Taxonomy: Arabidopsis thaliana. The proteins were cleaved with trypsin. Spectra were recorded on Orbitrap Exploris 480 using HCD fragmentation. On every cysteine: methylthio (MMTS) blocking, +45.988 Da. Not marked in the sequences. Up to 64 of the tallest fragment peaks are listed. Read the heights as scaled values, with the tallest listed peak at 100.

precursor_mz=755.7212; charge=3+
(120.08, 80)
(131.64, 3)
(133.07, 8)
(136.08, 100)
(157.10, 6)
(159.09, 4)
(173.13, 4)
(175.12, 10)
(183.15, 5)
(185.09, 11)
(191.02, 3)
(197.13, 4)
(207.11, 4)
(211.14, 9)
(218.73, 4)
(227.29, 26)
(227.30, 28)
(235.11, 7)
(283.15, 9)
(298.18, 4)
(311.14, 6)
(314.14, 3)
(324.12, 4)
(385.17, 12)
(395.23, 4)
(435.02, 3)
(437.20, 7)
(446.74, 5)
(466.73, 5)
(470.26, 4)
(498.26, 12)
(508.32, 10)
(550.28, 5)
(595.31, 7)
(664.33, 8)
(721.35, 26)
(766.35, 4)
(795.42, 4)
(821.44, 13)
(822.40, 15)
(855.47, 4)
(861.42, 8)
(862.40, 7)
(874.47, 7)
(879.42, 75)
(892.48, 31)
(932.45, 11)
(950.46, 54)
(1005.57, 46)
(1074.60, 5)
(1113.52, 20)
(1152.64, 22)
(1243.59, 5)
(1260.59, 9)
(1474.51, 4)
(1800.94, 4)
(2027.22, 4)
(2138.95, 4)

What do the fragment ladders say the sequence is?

In neutral form, the 3+ precursor at m/z 755.7212 has a mass of 2264.142 Da.

y ions, from the C-terminus, starting at water plus a proton (19.018):
y1 175.12: +156.10 = R
y2 324.12: +149.00 = C(+45.99)
y3 437.20: +113.08 = L/I
y4 550.28: +113.08 = L/I
y5 664.33: +114.05 = N
y6 721.35: +57.02 = G
y7 822.40: +101.05 = T
y8 879.42: +57.02 = G
y9 950.46: +71.04 = A
y10 1113.52: +163.06 = Y
y11 1260.59: +147.07 = F
The whole peptide (MH+) lies 1004.56 above the last y ion, matching residues not identified by this step

Reading from the N-terminal end, the b series starts at a proton (1.007):
b2 185.09: +184.08 = a gap that fits P + S (order open)
b3 298.18: +113.09 = L/I
b4 395.23: +97.05 = P
b5 508.32: +113.09 = L/I
b? 821.44: +313.12 = residues not identified by this step
b? 892.48: +71.04 = A
b? 1005.57: +113.09 = L/I
b? 1152.64: +147.07 = F

What the steps support is (184.08 Da)LPL(313.12 Da)ALFYAGTGNLLCR; they leave the rest open. L stands for leucine or isoleucine, which have the same mass.

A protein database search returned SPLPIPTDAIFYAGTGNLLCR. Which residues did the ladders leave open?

The gap of 184.08 is SP, calculated 184.085.
The gap of 313.12 is PTD, calculated 313.127.
Total: 2264.133 Da calculated, 2264.142 Da from the precursor.

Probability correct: 99%
Peak annotations: imm(F) (120.08), imm(Y) (136.08), a(2) (157.10), y(1) (175.12), internal PL-CO (183.15), b(2) (185.09), internal YA-CO (207.11), internal PL (211.14), internal YA (235.11), internal FY-CO (283.15), b(3) (298.18), internal FY (311.14), internal PTD (314.14), y(2) (324.12), internal PTDA (385.17), b(4) (395.23), y(3) (437.20), y(9)-H2O²⁺ (466.73), internal PTDAI (498.26), b(5) (508.32), y(4) (550.28), internal PIPTDA (595.31), y(5) (664.33), y(6) (721.35), b(8) (821.44), y(7) (822.40), y(8)-H2O (861.42), y(8)-NH3 (862.40), b(9)-H2O (874.47), y(8) (879.42), b(9) (892.48), y(9)-H2O (932.45), y(9) (950.46), b(10) (1005.57), y(10) (1113.52), b(11) (1152.64), y(11) (1260.59)